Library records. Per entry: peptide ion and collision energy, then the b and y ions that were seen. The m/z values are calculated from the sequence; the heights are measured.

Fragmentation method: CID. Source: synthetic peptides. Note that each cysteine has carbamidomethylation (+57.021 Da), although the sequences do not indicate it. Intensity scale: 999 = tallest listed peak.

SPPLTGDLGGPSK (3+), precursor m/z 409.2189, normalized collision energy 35
[147.113,12] y1,[166.102,19] y3++,[185.092,142] b2,[194.613,68] y4++,[223.124,95] y5++,
[234.145,18] y2,[279.666,147] y6++,[282.145,16] b3,[331.198,160] y3,[337.179,37] y7++,
[365.690,78] y8++,[388.219,356] y4,[395.229,166] b4,[416.214,11] y9++,[445.241,999] y5,
[496.277,99] b5,[521.282,545] y11++,[553.298,24] b6,[558.325,67] y6,[569.809,12] y12++,
[668.325,744] b7,[673.352,24] y7,[730.373,25] y8,[781.409,55] b8,[831.421,5] y9,
[838.430,22] b9,[895.452,3] b10

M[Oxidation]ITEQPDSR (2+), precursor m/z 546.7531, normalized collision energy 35
[175.119,10] y1,[237.619,1] y4++,[261.127,296] b2,[262.151,255] y2,[362.174,110] b3,
[366.170,1] y6++,[377.178,14] y3,[416.693,10] y7++,[473.235,78] y8++,[474.231,746] y4,
[491.217,133] b4,[602.289,272] y5,[619.276,395] b5,[716.328,10] b6,[731.332,251] y6,
[831.355,121] b7,[832.380,999] y7,[918.387,13] b8,[945.464,19] y8

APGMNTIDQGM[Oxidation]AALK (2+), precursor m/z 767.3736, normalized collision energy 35
[226.119,18] b3,[260.197,56] y2,[331.234,48] y3,[357.159,75] b4,[402.271,85] y4,
[425.210,8] y8++,[471.202,114] b5,[481.752,5] y9++,[532.276,6] y10++,[549.307,45] y5,
[572.250,76] b6,[589.298,23] y11++,[606.328,258] y6,[654.818,35] y12++,[683.329,45] y13++,
[685.334,196] b7,[731.855,783] y14++,[734.387,597] y7,[800.361,483] b8,[849.413,999] y8,
[928.419,88] b9,[962.498,367] y9,[985.441,49] b10,[1063.545,322] y10,[1132.476,59] b11,
[1177.588,419] y11,[1203.513,64] b12,[1274.550,132] b13,[1308.629,35] y12,[1365.650,173] y13,
[1387.634,116] b14

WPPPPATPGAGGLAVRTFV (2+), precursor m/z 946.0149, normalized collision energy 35
[284.139,6] b2,[366.202,1] y3,[381.192,12] b3,[460.272,2] y9++,[478.245,2] b4,
[522.303,7] y4,[524.301,1] y11++,[572.827,8] y12++,[575.298,2] b5,[621.372,7] y5,
[623.351,4] y13++,[646.335,4] b6,[658.870,1] y14++,[692.409,6] y6,[707.396,32] y15++,
[747.382,17] b7,[755.922,148] y16++,[763.417,3] b16++,[804.449,999] y17++,[813.941,4] b17++,
[844.435,8] b8,[852.975,257] y18++,[862.515,4] y8,[887.475,7] b18++,[901.457,3] b9,
[919.536,11] y9,[972.494,2] b10,[990.573,3] y10,[1029.515,1] b11,[1047.595,4] y11,
[1086.537,3] b12,[1144.647,104] y12,[1199.621,2] b13,[1245.695,16] y13,[1270.658,1] b14,
[1316.732,4] y14,[1369.726,2] b15,[1413.785,34] y15,[1510.838,41] y16,[1607.890,181] y17,
[1704.943,1] y18

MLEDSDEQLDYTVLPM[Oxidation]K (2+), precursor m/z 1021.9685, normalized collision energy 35
[294.148,15] y2,[374.174,26] b3,[391.201,999] y3,[489.201,41] b4,[504.285,712] y4,
[548.291,8] y9++,[576.233,60] b5,[603.353,94] y5,[612.321,15] y10++,[691.260,83] b6,
[704.401,270] y6,[734.355,12] y12++,[820.303,95] b7,[835.385,18] y14++,[867.464,206] y7,
[899.906,153] y15++,[948.362,153] b8,[956.448,41] y16++,[982.491,377] y8,[1061.446,146] b9,
[1095.575,252] y9,[1176.473,167] b10,[1223.634,189] y10,[1339.536,229] b11,[1352.677,103] y11,
[1440.583,104] b12,[1467.704,89] y12,[1539.652,401] b13,[1554.736,117] y13,[1652.736,792] b14,
[1669.763,50] y14,[1749.789,2] b15,[1798.805,20] y15,[1896.824,16] b16

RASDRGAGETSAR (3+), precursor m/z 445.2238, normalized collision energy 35
[158.092,180] b3++,[175.119,141] y1,[246.156,135] y2,[293.656,184] b5++,[315.178,21] b3,
[333.188,135] y3,[346.172,14] y7++,[386.196,98] b8++,[430.204,999] b4,[434.236,720] y4,
[450.718,105] b9++,[452.733,699] y9++,[501.242,198] b10++,[510.247,32] y10++,[544.758,297] b11++,
[553.763,741] y11++,[563.278,100] y5,[580.276,422] b12++,[589.281,859] y12++,[620.300,230] y6,
[643.327,16] b6,[691.337,169] y7,[748.358,299] y8,[1088.508,21] b11

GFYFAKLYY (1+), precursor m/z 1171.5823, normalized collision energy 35
[345.145,1] y2,[368.160,30] b3,[458.229,6] y3,[515.229,36] b4,[586.266,250] b5,
[586.324,250] y4,[657.361,40] y5,[714.361,72] b6,[804.429,28] y6,[827.445,954] b7,
[967.492,26] y7,[990.508,999] b8,[1114.561,1] y8

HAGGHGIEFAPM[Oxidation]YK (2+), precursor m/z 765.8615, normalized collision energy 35
[266.125,24] b3,[310.176,58] y2,[323.146,59] b4,[380.180,30] b8++,[451.210,12] y7++,
[457.212,47] y3,[460.205,164] b5,[489.233,36] b10++,[507.752,6] y8++,[517.227,47] b6,
[536.263,72] y9++,[537.759,33] b11++,[554.264,651] y4,[604.792,52] y10++,[611.277,153] b12++,
[625.301,183] y5,[630.311,224] b7,[633.303,66] y11++,[661.814,234] y12++,[692.809,287] b13++,
[697.332,414] y13++,[759.353,170] b8,[772.370,89] y6,[901.412,217] y7,[906.422,259] b9,
[977.459,999] b10,[1014.496,51] y8,[1071.518,299] y9,[1074.512,49] b11,[1208.577,127] y10,
[1221.547,75] b12,[1265.598,81] y11,[1322.620,374] y12,[1384.610,44] b13,[1393.657,41] y13

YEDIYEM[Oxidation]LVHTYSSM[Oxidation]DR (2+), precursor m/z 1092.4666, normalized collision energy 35
[408.140,92] b3,[437.181,11] y3,[521.224,70] b4,[524.213,67] y4,[556.245,10] y9++,
[611.245,117] y5,[612.788,32] y10++,[655.292,24] b10++,[684.288,64] b5,[686.305,33] y11++,
[705.816,38] b11++,[750.827,67] y12++,[774.309,255] y6,[813.330,84] b6,[830.864,25] b13++,
[832.358,118] y13++,[874.380,29] b14++,[875.356,407] y7,[888.900,350] y14++,[946.414,271] y15++,
[947.897,50] b15++,[960.366,96] b7,[1010.935,121] y16++,[1012.415,999] y8,[1073.450,94] b8,
[1111.484,263] y9,[1172.518,148] b9,[1224.568,141] y10,[1309.577,200] b10,[1371.603,81] y11,
[1410.625,96] b11,[1500.646,73] y12,[1573.688,71] b12,[1660.720,12] b13,[1747.752,8] b14,
[1894.787,5] b15

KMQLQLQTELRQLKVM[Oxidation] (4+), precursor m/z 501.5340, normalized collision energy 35
[166.053,112] y1,[194.604,3] b3++,[197.112,35] y3++,[251.146,62] b4++,[260.143,69] b2,
[264.158,15] y6+++,[265.122,29] y2,[301.853,28] y7+++,[315.176,404] b5++,[371.718,301] b6++,
[378.550,72] y9+++,[388.201,243] b3,[393.217,53] y3,[395.734,70] y6++,[421.236,162] y10+++,
[435.747,351] b7++,[452.276,213] y7++,[457.259,150] b11+++,[458.931,456] y11+++,[486.271,244] b8++,
[499.945,1] b12+++,[501.285,2] b4,[501.617,2] y12+++,[506.301,19] y4,[516.797,158] y8++,
[537.640,24] b13+++,[539.312,201] y13+++,[550.792,42] b9++,[567.321,999] y9++,[580.338,98] b14+++,
[581.998,115] y14+++,[607.334,119] b10++,[613.361,250] b15+++,[629.344,442] b5,[631.350,812] y10++,
[634.359,77] y5,[685.385,54] b11++,[687.892,579] y11++,[742.428,133] b6,[749.414,36] b12++,
[790.460,21] y6,[805.956,1] b13++,[808.464,10] y13++,[870.487,66] b7,[872.493,33] y14++,
[903.544,26] y7,[919.538,1] b15++,[971.534,9] b8,[1261.693,1] y10

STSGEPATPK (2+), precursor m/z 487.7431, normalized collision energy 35
[147.113,93] y1,[189.087,258] b2,[244.166,969] y2,[257.155,43] y5++,[276.119,36] b3,
[333.140,31] b4,[345.213,98] y3,[350.187,19] y7++,[393.703,171] y8++,[416.250,152] y4,
[444.227,211] y9++,[462.183,418] b5,[513.303,595] y5,[559.236,141] b6,[630.273,138] b7,
[642.346,79] y6,[699.367,145] y7,[731.321,999] b8,[786.399,748] y8,[828.373,38] b9,
[887.447,9] y9

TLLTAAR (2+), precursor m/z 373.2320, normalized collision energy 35
[175.119,7] y1,[215.139,416] b2,[246.156,15] y2,[266.166,26] y5++,[317.193,44] y3,
[322.708,9] y6++,[328.223,122] b3,[418.241,222] y4,[429.271,31] b4,[500.308,9] b5,
[531.325,999] y5,[571.345,3] b6,[644.409,4] y6

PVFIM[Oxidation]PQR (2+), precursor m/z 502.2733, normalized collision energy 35
[175.119,11] y1,[197.128,222] b2,[274.136,2] y4++,[303.178,4] y2,[330.679,3] y5++,
[344.197,150] b3,[400.230,256] y3,[404.213,79] y6++,[453.747,24] y7++,[457.281,85] b4,
[547.266,231] y4,[604.316,140] b5,[660.350,226] y5,[701.369,5] b6,[807.418,999] y6,
[829.428,28] b7,[906.487,47] y7

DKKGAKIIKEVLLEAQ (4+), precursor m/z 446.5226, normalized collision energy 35
[143.753,1] b4+++,[147.076,91] y1,[167.432,1] b5+++,[186.616,2] b3++,[210.131,1] b6+++,
[215.126,10] b4++,[218.114,51] y2,[244.129,10] b2,[285.520,1] b8+++,[314.692,12] b6++,
[328.218,5] b9+++,[347.156,15] y3,[371.233,15] b10+++,[371.235,15] b7++,[372.224,6] b3,
[427.777,58] b8++,[428.603,37] y11+++,[429.246,23] b4,[452.282,2] y12+++,[460.240,12] y4,
[471.289,42] y13+++,[491.824,9] b9++,[500.283,7] b5,[513.987,125] y14+++,[546.338,999] b15+++,
[556.345,21] b10++,[556.685,21] y15+++,[573.324,5] y5,[578.353,7] y10++,[605.880,24] b11++,
[628.378,4] b6,[642.400,7] y11++,[662.422,43] b12++,[672.393,4] y6,[677.919,8] y12++,
[706.430,61] y13++,[718.964,60] b13++,[741.462,3] b7,[770.477,5] y14++,[783.485,96] b14++,
[801.435,1] y7,[819.003,15] b15++,[834.525,1] y15++,[854.546,2] b8,[929.530,1] y8,
[982.641,1] b9,[1111.683,1] b10,[1210.752,1] b11